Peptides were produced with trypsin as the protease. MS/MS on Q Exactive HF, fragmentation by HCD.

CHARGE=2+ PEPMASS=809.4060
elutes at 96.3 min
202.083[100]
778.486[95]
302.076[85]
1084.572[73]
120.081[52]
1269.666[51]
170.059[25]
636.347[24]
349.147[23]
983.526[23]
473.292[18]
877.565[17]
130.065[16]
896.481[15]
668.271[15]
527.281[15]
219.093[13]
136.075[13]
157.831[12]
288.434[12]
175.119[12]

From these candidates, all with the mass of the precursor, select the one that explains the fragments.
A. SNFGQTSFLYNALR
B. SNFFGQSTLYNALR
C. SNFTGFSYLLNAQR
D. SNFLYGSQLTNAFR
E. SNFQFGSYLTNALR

(A)
Compare the matched b and y ions: 9 for A, 6 for B, 4 for C, 4 for D and 5 for E.

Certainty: high
Assignments: 175.119 y1, 473.292 y4, 636.347 y5, 896.481 y7, 983.526 y8, 1084.572 y9, 1269.666 y11, 202.083 b2, 349.147 b3, 120.081 imm. F, 136.075 imm. Y